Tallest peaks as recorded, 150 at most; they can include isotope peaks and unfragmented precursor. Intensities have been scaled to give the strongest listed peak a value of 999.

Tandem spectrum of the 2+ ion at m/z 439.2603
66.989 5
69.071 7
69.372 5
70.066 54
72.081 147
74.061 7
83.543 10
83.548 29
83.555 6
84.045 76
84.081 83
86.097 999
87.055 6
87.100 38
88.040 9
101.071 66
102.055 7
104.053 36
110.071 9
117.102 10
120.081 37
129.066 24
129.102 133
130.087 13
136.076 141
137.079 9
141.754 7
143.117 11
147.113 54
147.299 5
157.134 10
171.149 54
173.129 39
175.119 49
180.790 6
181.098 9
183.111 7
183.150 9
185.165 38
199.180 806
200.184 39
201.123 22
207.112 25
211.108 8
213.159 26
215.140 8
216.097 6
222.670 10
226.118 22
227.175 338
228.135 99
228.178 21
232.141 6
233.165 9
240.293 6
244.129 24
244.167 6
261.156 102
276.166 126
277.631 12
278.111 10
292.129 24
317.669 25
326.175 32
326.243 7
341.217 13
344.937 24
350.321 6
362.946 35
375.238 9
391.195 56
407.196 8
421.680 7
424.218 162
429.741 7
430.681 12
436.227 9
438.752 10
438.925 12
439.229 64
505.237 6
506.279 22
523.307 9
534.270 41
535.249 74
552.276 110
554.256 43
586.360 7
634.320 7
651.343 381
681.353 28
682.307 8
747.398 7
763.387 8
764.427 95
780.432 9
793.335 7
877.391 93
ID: LLVQYNK - high, 99%
Elemental formula: C41H68N10O11 | Calculated monoisotopic mass: 876.5069 Da | Mass error: -1.0 ppm | Explained intensity: 78% | Backbone bonds with an ion: 6 of 6 | Neutral mass: 876.506 Da
Annotated peaks: 72.081 (imm. V), 84.045 (imm. Q-NH3), 84.081 (imm. K-NH3), 86.097 (imm. L/I), 87.055 (imm. N), 87.100 (imm. L/I isotope), 101.071 (imm. Q), 129.102 (y1-H2O), 130.087 (y1-NH3), 136.076 (imm. Y), 137.079 (imm. Y isotope), 147.113 (y1), 185.165 (int LV-CO), 199.180 (a2), 200.184 (a2 isotope), 213.159 (int LV), 227.175 (b2), 228.135 (int VQ), 228.178 (b2 isotope), 244.129 (y2-NH3), 261.156 (y2), 278.111 (int YN), 292.129 (int QY), 326.175 (y5^2+), 326.243 (b3), 341.217 (int LVQ), 391.195 (int VQY), 407.196 (y3-NH3), 424.218 (y3), 505.237 (int VQYN), 535.249 (y4-NH3), 552.276 (y4), 634.320 (y5-NH3), 651.343 (y5), 747.398 (y6-NH3), 764.427 (y6)

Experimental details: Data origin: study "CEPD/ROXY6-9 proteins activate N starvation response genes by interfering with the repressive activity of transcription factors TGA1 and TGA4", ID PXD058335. The material is from Arabidopsis thaliana. Recorded for this sample: strain: Col-0; material: root; treatment: biotin 150 µM, 1 h; extract: streptavidin pull-down of biotinylated proteins. Proteins were subjected to digestion with trypsin. The spectra were recorded on Q Exactive HF. Fragment peaks have been charge-reduced to 1+ wherever their charge could be determined.